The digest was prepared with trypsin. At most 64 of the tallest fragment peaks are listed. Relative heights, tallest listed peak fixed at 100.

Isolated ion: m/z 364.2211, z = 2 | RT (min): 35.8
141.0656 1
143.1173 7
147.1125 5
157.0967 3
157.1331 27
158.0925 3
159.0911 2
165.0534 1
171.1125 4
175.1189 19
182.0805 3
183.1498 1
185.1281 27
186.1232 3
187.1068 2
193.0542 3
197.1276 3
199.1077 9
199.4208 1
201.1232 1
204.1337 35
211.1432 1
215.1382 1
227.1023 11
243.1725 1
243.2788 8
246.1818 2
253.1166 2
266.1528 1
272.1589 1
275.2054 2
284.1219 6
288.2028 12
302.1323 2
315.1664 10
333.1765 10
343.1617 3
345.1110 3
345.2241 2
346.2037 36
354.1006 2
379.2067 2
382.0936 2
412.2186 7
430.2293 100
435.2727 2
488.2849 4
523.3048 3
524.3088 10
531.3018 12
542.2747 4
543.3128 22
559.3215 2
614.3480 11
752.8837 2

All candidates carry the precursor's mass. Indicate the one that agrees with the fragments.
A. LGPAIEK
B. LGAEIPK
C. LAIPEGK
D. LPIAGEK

C

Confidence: 0.99
Fragment annotation:
ion	m/z
y1	147.1125
y2	204.1337
y3	333.1765
y4	430.2293
y5	543.3128
y5^2+	272.1589
y6	614.3480
b2	185.1281
b5	524.3088
y2-18	186.1232
y2-17	187.1068
y3-18	315.1664
y4-18	412.2186
a2	157.1331
int(IP-28)	183.1498
int(PE-28)	199.1077
int(IP)	211.1432
int(PE)	227.1023
int(PEG)	284.1219